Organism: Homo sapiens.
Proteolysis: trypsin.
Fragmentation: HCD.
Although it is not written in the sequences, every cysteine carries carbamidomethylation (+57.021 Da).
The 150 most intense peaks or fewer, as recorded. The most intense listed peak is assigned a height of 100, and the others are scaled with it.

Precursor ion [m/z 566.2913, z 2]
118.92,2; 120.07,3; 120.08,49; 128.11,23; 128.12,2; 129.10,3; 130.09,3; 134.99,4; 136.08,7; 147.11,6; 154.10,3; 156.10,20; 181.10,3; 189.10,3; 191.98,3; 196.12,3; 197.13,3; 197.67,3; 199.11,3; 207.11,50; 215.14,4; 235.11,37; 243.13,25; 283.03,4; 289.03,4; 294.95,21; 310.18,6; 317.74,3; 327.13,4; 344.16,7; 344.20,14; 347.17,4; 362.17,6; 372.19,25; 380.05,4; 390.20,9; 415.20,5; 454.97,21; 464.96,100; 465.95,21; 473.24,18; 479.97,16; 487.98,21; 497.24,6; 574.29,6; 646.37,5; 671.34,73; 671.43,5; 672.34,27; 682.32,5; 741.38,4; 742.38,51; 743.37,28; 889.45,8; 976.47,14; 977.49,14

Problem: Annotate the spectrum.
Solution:
147.11 y1
310.18 y2
473.24 y3
574.29 y4
671.34 y5
742.38 y6
889.45 y7
976.47 y8
156.10 b1
243.13 b2
390.20 b3
129.10 y1-H2O
130.09 y1-NH3
372.19 b3-H2O
128.11 a1
215.14 a2
181.10 int. PT-H2O
199.11 int. PT
207.11 int. SF-CO
235.11 int. SF
327.13 int. YY
344.16 int. PTY-H2O
362.17 int. PTY
120.08 F immonium
136.08 Y immonium
672.34 y5 iso1
743.37 y6 iso1
977.49 y8 iso1

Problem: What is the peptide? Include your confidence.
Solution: (+42.01)-LSFAPTYYK (prob. 99%)

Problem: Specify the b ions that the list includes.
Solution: b1, b2 and b3.

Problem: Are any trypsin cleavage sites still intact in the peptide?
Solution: There are none.